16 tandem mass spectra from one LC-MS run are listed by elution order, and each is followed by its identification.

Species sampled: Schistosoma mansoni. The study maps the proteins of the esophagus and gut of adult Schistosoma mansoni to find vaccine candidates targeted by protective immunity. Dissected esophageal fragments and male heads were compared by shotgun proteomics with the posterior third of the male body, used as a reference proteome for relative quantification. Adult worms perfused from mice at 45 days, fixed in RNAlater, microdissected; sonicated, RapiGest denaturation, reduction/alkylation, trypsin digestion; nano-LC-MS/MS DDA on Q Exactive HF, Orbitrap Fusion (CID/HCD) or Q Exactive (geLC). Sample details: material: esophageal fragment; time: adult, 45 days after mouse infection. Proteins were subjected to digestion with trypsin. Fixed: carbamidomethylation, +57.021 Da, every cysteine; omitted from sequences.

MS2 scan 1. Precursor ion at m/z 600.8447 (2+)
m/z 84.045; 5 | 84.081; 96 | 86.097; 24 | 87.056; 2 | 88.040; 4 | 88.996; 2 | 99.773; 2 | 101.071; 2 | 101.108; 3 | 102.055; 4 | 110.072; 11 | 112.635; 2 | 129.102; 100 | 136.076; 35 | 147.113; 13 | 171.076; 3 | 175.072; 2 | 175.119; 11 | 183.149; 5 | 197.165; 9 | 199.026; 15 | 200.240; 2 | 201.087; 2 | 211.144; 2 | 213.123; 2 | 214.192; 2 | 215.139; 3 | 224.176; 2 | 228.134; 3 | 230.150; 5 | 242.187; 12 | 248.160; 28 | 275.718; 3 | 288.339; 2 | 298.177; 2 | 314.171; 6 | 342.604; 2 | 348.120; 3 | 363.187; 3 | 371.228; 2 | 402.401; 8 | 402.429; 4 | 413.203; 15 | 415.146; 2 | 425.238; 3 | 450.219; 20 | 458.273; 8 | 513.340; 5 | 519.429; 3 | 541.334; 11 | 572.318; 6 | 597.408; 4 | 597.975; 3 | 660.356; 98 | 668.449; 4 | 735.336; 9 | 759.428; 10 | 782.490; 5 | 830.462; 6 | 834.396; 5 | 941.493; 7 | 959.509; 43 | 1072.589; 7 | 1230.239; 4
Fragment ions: immonium E-H2O = 84.045; immonium K-NH3 = 84.081; immonium L/I = 86.097; immonium D = 88.040; a1 = 101.108; immonium E = 102.055; y1-H2O = 129.102; y1 = 147.113; int PI-CO = 183.149; int EA = 201.087; int PI = 211.144; a2 = 214.192; b2-H2O = 224.176; y2-H2O = 230.150; b2 = 242.187; y2 = 248.160; int PIS = 298.177; int IEA = 314.171; y3 = 363.187; b3 = 371.228; int PISD = 413.203; b4-NH3 = 425.238; y4 = 450.219; a5 = 513.340; b5 = 541.334; y6 = 660.356; y7 = 759.428; y8 = 830.462; y9-H2O = 941.493; y9 = 959.509; y10 = 1072.589
Suggested sequence: KIEAVPISDTK (0.99)
Mass error: -1.1 ppm

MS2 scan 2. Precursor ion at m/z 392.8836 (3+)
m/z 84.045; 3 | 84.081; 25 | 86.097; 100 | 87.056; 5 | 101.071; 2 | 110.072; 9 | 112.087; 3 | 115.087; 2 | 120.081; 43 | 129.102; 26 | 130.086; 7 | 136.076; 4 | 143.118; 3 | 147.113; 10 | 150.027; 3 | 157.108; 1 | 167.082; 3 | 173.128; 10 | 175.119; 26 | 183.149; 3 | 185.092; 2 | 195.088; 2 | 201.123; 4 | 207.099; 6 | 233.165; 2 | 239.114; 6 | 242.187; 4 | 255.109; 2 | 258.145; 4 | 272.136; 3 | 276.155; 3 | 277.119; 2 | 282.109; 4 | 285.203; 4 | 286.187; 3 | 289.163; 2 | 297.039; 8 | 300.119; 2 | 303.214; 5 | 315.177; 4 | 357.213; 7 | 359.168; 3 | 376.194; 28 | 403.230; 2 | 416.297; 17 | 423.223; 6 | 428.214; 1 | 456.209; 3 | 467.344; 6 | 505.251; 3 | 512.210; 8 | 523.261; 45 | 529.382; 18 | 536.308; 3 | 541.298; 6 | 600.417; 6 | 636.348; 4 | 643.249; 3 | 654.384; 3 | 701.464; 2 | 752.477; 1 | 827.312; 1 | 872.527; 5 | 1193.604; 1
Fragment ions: immonium K-NH3 = 84.081; immonium L/I = 86.097; immonium N = 87.056; immonium R-NH3 = 112.087; immonium F = 120.081; y1-H2O = 157.108; int PS-H2O = 167.082; int SI-CO = 173.128; y1 = 175.119; int PS = 185.092; int SI = 201.123; b2 = 242.187; y2-NH3 = 272.136; int DPS-H2O = 282.109; y2 = 289.163; int DPS = 300.119; b3 = 357.213; y3-NH3 = 359.168; y3 = 376.194; int KDPS = 428.214; y4-H2O = 505.251; y4 = 523.261; b5 = 541.298; y5 = 636.348; b6 = 654.384
Suggested sequence: LKDPSIFSNR (0.99)
Mass error: -0.8 ppm
Looks chimeric with: RKPISLGNTAILKR (4+, m/z 392.50): b2 = 285.203; y2 = 303.214; y3 = 416.297; y4 = 529.382; y5 = 600.417; y6 = 701.464; b7 = 752.477; y8 = 872.527

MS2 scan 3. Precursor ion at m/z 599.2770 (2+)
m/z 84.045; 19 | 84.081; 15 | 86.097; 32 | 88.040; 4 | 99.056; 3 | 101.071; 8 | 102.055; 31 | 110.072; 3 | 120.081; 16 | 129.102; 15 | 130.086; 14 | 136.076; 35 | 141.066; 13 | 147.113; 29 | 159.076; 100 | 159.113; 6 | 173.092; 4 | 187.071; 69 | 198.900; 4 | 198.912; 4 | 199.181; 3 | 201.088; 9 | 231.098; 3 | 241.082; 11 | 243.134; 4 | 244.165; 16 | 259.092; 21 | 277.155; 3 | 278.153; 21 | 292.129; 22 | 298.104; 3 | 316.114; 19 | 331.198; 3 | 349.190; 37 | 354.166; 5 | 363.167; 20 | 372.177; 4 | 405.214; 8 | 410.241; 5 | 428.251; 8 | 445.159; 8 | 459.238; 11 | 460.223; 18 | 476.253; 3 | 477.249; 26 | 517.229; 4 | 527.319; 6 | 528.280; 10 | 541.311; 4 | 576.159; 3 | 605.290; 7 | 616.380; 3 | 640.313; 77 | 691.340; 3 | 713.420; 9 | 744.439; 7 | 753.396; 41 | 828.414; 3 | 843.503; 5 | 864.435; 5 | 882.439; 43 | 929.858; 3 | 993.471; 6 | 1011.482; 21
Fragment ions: immonium E-H2O = 84.045; immonium K-NH3 = 84.081; immonium L/I = 86.097; a1 = 88.040; immonium Q = 101.071; immonium E = 102.055; y1-H2O = 129.102; y1-NH3 = 130.086; immonium Y = 136.076; y1 = 147.113; a2 = 159.076; int AE-CO = 173.092; b2 = 187.071; int AE = 201.088; int EE-CO = 231.098; int EE-H2O = 241.082; int EL = 243.134; int EE = 259.092; int LY = 277.155; y2 = 278.153; int YQ = 292.129; b3-H2O = 298.104; b3 = 316.114; y3 = 349.190; int EEL-H2O = 354.166; int YQA = 363.167; int EEL = 372.177; int LYQ = 405.214; b4 = 445.159; y4-H2O = 459.238; y4-NH3 = 460.223; int LYQA = 476.253; y4 = 477.249; y5 = 640.313; y6 = 753.396; y7-H2O = 864.435; y7 = 882.439; y8-H2O = 993.471; y8 = 1011.482
Suggested sequence: DAEELYQAMK (0.99)
Mass error: +0.9 ppm

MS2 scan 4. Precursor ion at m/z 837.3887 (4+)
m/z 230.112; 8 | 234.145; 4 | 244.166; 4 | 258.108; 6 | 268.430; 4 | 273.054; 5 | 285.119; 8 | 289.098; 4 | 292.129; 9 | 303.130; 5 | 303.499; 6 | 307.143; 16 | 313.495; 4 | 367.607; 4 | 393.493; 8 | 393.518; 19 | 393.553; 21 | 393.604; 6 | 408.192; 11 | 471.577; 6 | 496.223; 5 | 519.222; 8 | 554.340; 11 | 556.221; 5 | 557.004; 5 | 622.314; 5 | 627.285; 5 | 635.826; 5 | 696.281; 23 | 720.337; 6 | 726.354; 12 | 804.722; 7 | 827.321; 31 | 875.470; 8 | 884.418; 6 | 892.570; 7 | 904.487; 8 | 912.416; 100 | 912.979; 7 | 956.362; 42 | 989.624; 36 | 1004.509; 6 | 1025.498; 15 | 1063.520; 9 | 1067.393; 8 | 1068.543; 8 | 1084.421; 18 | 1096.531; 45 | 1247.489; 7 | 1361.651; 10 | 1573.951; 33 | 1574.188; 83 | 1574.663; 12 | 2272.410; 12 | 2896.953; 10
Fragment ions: int TQ = 230.112; int QE = 258.108; int CQ = 289.098; int YQ = 292.129; y2 = 307.143; y3 = 408.192; y4-NH3 = 519.222; y5 = 696.281; b7 = 726.354; y6 = 827.321; b24^3 = 884.418; b9 = 912.416; b18-H2O^2 = 912.979; y7 = 956.362; b10 = 1025.498; y8-NH3 = 1067.393; a11 = 1068.543; y8 = 1084.421; b11 = 1096.531; y9 = 1247.489
Suggested sequence: ARQPASDGEIAPLAHNLTQEYQEMCQTCK (0.90)
Mass error: +2.4 ppm

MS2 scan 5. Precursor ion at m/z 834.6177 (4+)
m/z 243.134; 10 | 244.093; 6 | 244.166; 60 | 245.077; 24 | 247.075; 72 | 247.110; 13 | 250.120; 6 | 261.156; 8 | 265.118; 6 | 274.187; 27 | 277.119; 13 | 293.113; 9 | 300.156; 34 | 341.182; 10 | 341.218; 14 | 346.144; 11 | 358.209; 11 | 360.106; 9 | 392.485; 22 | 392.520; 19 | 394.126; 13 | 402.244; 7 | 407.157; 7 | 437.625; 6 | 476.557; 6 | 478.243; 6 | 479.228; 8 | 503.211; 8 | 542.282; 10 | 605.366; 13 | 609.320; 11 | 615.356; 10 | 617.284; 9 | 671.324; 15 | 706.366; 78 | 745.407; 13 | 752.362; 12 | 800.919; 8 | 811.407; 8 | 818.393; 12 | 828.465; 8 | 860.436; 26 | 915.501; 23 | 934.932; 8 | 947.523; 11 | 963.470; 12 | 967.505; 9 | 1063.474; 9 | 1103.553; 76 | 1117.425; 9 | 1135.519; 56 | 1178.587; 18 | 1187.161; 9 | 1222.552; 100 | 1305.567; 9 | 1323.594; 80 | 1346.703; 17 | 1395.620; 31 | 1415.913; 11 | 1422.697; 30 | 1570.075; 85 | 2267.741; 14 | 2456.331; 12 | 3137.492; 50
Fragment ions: y2 = 244.166; b3 = 300.156; y3-NH3 = 341.182; y3 = 358.209; int DDE = 360.106; int YDD = 394.126; int ENY = 407.157; y4-NH3 = 478.243; b5 = 542.282; b6 = 671.324; y6 = 745.407; b7 = 818.393; y7 = 860.436; y10 = 1103.553
Suggested sequence: LADLEEFEDENYEYDDELGSVDHIHNPK (0.90)
Mass error: -0.3 ppm
Looks chimeric with: LGVSANSVHGYVIGEHGDSSVAVWSNVNVAGVR (4+, m/z 834.92): y2 = 274.187; y4 = 402.244; y6 = 615.356; y8 = 828.465; y9 = 915.501

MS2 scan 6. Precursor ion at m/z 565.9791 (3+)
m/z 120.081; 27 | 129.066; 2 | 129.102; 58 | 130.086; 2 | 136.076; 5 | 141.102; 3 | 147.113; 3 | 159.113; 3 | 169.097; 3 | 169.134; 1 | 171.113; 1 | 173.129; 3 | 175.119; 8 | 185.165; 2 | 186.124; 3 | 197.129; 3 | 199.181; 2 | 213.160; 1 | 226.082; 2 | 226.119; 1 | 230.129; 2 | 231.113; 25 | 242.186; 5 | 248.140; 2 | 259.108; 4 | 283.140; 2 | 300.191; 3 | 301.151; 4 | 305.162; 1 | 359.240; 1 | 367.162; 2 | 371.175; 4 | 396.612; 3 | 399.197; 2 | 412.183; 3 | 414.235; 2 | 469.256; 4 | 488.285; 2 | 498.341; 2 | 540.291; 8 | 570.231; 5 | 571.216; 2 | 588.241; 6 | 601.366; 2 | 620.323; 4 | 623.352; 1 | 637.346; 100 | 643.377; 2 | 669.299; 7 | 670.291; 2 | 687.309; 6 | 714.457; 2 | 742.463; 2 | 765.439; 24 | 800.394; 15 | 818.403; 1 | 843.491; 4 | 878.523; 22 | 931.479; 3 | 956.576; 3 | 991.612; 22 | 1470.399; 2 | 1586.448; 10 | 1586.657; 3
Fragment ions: immonium F = 120.081; int PA-CO = 141.102; int PA = 169.097; y1 = 175.119; int VL-CO = 185.165; int VL = 213.160; int LK = 242.186; a2 = 248.140; b2-NH3 = 259.108; int NSV-H2O = 283.140; int SVL = 300.191; int NSV = 301.151; y2-NH3 = 305.162; int NSVL = 414.235; y3 = 469.256; y4 = 540.291; b5-H2O = 588.241; y5-NH3 = 620.323; y5 = 637.346; b6-H2O = 687.309; y6 = 765.439; b7-H2O = 800.394; b7 = 818.403; y7 = 878.523; b8 = 931.479; y8 = 991.612
Suggested sequence: QFENSVLLKPAFFR (0.99)
Mass error: +0.6 ppm

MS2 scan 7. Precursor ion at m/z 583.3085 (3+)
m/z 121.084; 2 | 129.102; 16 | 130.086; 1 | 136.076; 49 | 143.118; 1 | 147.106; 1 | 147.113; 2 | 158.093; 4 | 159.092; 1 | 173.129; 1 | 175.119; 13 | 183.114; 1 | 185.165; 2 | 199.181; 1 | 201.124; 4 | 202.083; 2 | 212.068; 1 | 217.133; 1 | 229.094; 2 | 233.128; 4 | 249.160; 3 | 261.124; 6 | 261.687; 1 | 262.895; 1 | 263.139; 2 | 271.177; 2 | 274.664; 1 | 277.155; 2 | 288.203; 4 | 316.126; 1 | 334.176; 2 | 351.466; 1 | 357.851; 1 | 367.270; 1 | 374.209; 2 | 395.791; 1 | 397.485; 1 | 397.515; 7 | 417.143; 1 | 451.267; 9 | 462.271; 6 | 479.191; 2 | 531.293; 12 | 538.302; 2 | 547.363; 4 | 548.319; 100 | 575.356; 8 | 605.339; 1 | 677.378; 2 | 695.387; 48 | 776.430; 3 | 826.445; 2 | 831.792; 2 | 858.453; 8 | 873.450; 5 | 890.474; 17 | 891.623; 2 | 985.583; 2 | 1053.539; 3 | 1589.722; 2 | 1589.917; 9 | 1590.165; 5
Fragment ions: immonium Y = 136.076; y1-NH3 = 158.093; int IS-CO = 173.129; y1 = 175.119; int IS-H2O = 183.114; int IS = 201.124; int SN = 202.083; int NN = 229.094; int PY-CO = 233.128; int YL-CO = 249.160; int PY = 261.124; y2-NH3 = 271.177; y4^2 = 274.664; int YL = 277.155; y2 = 288.203; int SNN = 316.126; int YGI = 334.176; int PYL = 374.209; y3 = 451.267; b4 = 462.271; int SNNY = 479.191; y4-NH3 = 531.293; a5 = 547.363; y4 = 548.319; b5 = 575.356; y5 = 695.387; b7 = 776.430; y6 = 858.453; b8-NH3 = 873.450; b8 = 890.474; b9 = 1053.539
Suggested sequence: KYGIISNNYFPYLR (0.99)
Mass error: -3.2 ppm

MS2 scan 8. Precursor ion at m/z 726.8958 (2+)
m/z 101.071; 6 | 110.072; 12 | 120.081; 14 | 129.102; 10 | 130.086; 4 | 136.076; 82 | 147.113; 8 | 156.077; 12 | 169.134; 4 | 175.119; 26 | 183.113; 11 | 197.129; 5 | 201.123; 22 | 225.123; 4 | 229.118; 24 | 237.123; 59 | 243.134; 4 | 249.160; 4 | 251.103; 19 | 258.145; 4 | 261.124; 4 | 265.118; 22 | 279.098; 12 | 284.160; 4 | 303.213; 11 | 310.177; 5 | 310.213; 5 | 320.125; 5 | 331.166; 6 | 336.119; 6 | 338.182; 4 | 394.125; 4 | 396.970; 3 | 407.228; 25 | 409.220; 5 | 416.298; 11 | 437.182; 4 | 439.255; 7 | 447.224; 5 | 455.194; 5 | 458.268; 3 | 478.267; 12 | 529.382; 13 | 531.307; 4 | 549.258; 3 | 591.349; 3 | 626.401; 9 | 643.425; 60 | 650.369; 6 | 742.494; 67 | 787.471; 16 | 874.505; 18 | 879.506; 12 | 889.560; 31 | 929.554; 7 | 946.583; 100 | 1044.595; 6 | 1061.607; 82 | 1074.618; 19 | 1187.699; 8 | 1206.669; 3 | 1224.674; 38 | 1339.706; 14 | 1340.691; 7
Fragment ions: immonium F = 120.081; immonium Y = 136.076; y1 = 175.119; a2 = 201.123; b2 = 229.118; int DY-CO = 251.103; int DY = 279.098; y2 = 303.213; int DGF = 320.125; int YDG = 336.119; int DYD = 394.125; y3 = 416.298; y4 = 529.382; y9^2 = 531.307; y5-NH3 = 626.401; y5 = 643.425; y6 = 742.494; y7 = 889.560; y8-NH3 = 929.554; y8 = 946.583; y9 = 1061.607; y10-H2O = 1206.669; y10 = 1224.674; y11 = 1339.706
Suggested sequence: LDYDGFVNLIKR (0.99)
Mass error: -0.1 ppm

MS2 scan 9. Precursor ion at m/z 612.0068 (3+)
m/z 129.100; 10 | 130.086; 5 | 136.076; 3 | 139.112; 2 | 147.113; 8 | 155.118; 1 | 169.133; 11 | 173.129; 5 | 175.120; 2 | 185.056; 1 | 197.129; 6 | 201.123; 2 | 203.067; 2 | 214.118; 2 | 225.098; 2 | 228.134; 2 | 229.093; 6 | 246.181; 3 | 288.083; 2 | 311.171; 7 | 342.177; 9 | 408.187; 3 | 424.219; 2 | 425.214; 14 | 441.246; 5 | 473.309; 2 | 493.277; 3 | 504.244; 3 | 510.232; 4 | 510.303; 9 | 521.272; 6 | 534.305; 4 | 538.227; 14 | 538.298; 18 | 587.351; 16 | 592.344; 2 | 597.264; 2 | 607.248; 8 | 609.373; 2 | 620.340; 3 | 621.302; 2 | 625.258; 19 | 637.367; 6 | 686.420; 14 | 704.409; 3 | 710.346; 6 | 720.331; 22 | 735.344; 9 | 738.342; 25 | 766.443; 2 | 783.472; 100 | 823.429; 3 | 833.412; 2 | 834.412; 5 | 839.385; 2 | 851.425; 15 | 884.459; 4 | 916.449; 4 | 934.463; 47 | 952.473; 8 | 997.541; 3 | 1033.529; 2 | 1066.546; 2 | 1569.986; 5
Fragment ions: y1-NH3 = 130.086; y1 = 147.113; int VP-CO = 169.133; int SL-CO = 173.129; int VP = 197.129; int SL = 201.123; a2 = 203.067; int VN = 214.118; int HS = 225.098; int NL = 228.134; int NN = 229.093; y2 = 246.181; b3 = 288.083; int PVN = 311.171; int NNL = 342.177; int PVNN = 425.214; int VNNL = 441.246; y4 = 473.309; a5 = 510.232; b5 = 538.227; int PVNNL = 538.298; y5 = 587.351; a6 = 597.264; b6-H2O = 607.248; b6 = 625.258; int PVNNLV = 637.367; y6 = 686.420; a7 = 710.346; b7-H2O = 720.331; b7 = 738.342; y7-NH3 = 766.443; y7 = 783.472; a8 = 823.429; b8-H2O = 833.412; b8 = 851.425; b9-H2O = 934.463; b9 = 952.473; b10-H2O = 1033.529
Suggested sequence: DDGLHSLITVPVNNLVK (0.99)
Mass error: -0.6 ppm

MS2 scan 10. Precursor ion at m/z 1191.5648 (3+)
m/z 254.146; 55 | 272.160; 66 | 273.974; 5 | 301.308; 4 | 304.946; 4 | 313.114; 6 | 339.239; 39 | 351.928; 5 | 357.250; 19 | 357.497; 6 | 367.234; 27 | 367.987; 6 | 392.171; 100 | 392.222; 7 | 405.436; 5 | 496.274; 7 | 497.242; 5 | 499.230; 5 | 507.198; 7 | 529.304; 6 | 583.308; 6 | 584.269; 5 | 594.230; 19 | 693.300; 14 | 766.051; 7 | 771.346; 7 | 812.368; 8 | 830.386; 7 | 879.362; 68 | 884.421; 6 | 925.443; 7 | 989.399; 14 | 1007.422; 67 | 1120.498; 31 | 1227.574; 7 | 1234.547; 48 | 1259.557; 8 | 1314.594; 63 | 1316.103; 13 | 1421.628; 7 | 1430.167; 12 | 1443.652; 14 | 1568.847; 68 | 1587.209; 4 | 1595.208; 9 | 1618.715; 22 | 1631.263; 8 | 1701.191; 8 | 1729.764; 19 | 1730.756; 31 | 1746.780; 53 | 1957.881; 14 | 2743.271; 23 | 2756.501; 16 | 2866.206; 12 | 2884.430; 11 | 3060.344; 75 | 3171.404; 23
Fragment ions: b3-H2O = 254.146; b3 = 272.160; b4-H2O = 367.234; y3 = 392.171; b5-NH3 = 496.274; int PTWN = 499.230; y4 = 507.198; b6-NH3 = 583.308; y5 = 594.230; y6 = 693.300; b8-H2O = 812.368; b8 = 830.386; y8 = 879.362; y9-H2O = 989.399; y9 = 1007.422; y10 = 1120.498; y11 = 1234.547; y14 = 1618.715; y15-NH3 = 1729.764; y15-NH3 iso1 = 1730.756; y15 = 1746.780; y23 = 2743.271; y26 = 3060.344; y27-NH3 = 3171.404
Suggested sequence: LGTLQSDDILCLERPDQPTWNIQGEVSDCGR (0.90)
Mass error: +1.5 ppm

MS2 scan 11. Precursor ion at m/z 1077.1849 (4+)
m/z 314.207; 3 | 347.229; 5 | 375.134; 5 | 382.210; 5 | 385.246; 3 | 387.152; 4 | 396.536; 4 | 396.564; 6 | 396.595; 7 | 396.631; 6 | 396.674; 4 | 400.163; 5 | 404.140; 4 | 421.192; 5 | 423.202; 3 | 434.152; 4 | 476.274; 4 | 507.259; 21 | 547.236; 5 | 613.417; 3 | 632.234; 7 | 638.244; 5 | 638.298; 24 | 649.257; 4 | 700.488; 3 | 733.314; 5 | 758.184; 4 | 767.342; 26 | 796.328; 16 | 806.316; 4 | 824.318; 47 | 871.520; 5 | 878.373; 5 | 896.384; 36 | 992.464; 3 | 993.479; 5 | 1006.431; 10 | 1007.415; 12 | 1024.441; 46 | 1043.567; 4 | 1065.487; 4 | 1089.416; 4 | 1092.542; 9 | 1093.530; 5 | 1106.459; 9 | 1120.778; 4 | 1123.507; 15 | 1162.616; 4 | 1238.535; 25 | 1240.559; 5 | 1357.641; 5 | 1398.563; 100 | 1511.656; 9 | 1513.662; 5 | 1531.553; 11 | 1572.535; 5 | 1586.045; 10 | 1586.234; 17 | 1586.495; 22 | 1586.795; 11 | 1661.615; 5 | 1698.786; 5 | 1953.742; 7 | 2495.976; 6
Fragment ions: y3 = 347.229; int CDV = 375.134; int PNAV = 382.210; int QEE = 387.152; b3 = 404.140; int CLF = 421.192; int CCL = 434.152; y4 = 507.259; y5 = 638.298; y6 = 767.342; a6 = 796.328; b6-H2O = 806.316; b6 = 824.318; y7-H2O = 878.373; y7 = 896.384; y8-H2O = 1006.431; y8-NH3 = 1007.415; y8 = 1024.441; b9-NH3 = 1089.416; b9 = 1106.459; y9 = 1123.507; y10 = 1238.535; y11 = 1398.563; y12 = 1511.656
Suggested sequence: WGCCLFPNAVCCSDGIHCCPQNTICDVQEEMCISK (0.90)
Mass error: +0.0 ppm

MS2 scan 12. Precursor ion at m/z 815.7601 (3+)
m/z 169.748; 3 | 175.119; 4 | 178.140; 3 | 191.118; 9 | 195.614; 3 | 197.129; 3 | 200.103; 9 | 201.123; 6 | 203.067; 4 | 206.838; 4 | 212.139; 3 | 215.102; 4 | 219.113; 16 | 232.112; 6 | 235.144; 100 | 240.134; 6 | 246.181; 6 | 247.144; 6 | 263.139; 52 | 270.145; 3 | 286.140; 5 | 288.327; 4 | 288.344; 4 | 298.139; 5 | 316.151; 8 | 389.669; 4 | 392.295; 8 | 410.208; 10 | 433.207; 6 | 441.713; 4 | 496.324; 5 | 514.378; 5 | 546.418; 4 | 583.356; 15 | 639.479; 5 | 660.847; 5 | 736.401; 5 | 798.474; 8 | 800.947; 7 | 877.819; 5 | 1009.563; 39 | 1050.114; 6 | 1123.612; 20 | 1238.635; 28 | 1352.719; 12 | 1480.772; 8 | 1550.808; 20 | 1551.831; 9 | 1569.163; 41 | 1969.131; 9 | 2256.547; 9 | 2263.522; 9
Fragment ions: int FA-CO = 191.118; int AQ = 200.103; int SI = 201.123; int DS = 203.067; int VD = 215.102; int FA = 219.113; a2 = 235.144; y2 = 246.181; int VF = 247.144; b2 = 263.139; int AVD = 286.140; int DSI-H2O = 298.139; int DSI = 316.151; b3 = 410.208; int FAVD = 433.207; y4 = 496.324; y5 = 583.356; y9 = 1009.563; y10 = 1123.612; y11 = 1238.635; y14 = 1550.808
Suggested sequence: YVFAVDSIAQLDNPDTLSHLVK (0.90)
Mass error: -0.1 ppm

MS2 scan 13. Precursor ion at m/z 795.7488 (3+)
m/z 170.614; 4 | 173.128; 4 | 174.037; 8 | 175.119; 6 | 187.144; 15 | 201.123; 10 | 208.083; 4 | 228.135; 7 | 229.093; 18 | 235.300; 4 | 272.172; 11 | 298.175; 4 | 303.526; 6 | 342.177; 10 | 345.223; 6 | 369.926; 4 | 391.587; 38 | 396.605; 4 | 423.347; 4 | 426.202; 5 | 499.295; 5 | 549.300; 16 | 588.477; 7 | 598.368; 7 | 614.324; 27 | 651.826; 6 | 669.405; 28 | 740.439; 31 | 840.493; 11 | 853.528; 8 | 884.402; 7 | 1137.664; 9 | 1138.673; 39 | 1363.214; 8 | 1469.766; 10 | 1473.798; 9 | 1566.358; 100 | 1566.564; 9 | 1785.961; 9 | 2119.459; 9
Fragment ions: y1 = 175.119; b2 = 229.093; y2 = 272.172; b3 = 342.177; y4 = 499.295; y5 = 598.368; y6 = 669.405; y7 = 740.439; y8 = 853.528
Suggested sequence: NNLYLAEVGDSINELAAVQVPR (0.90)
Mass error: -3.8 ppm
Looks chimeric with: TVKDSEVLNLFPSILIPGDAVR (3+, m/z 795.11): b2 = 201.123; y3 = 345.223; y6 = 614.324; y8 = 840.493; y11 = 1137.664

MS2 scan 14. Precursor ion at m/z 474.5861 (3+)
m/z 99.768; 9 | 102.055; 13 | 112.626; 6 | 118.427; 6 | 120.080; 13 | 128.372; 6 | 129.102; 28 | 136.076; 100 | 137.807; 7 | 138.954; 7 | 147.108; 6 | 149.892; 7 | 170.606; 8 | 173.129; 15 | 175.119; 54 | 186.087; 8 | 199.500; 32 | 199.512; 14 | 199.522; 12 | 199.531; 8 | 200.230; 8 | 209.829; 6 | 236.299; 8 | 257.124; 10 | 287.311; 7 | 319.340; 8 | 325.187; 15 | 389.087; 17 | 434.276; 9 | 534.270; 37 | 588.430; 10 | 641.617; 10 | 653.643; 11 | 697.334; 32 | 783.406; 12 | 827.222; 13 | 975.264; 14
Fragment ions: immonium E = 102.055; immonium Y = 136.076; y1 = 175.119; b2 = 186.087; b3 = 257.124; y4 = 534.270; y5 = 697.334
Suggested sequence: ANALEILYEVMR (0.90)
Mass error: -1.4 ppm

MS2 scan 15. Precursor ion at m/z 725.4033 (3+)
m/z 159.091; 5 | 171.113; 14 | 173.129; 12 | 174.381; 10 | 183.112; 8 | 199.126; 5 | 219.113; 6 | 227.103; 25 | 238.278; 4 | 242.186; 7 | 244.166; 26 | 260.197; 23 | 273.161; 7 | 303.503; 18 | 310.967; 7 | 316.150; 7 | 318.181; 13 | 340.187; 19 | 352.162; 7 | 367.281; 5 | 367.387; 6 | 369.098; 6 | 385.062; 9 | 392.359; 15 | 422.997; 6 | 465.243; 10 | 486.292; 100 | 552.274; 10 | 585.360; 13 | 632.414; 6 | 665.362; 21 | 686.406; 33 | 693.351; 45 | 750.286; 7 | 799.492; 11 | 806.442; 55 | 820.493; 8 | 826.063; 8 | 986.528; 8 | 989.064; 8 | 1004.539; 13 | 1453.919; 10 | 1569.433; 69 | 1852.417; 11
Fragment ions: int PE = 227.103; y2-H2O = 242.186; y2 = 260.197; int SLD = 316.150; int PEL = 340.187; int DVH = 352.162; int LDVH = 465.243; y4 = 486.292; y5 = 585.360; a6 = 665.362; y6 = 686.406; b6 = 693.351; y7 = 799.492; b7 = 806.442; b9-H2O = 986.528; b9 = 1004.539
Suggested sequence: (ac)-VSLDVHLPTIEELTVPELK (0.90)
Mass error: -0.1 ppm

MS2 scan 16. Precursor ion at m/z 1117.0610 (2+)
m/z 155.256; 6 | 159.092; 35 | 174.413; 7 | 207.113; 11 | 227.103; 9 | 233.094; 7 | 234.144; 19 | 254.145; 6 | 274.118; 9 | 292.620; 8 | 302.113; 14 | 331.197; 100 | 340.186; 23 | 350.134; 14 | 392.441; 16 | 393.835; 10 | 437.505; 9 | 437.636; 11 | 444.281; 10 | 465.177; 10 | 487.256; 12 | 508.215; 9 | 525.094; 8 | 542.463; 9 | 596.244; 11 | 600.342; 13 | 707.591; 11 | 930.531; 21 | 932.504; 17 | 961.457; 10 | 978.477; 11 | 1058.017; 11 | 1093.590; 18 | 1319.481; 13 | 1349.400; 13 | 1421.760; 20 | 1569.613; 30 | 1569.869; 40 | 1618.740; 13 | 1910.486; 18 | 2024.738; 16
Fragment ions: immonium W = 159.092; a2 = 207.113; y2 = 234.144; y3 = 331.197; int PEL = 340.186; b3 = 350.134; y4 = 444.281; int DWY = 465.177; int PELF = 487.256; int PELFI = 600.342; y8 = 930.531; y9 = 1093.590; y12 = 1421.760
Suggested sequence: SFDWYLTNIYPELFIPSK (0.90)
Mass error: -3.1 ppm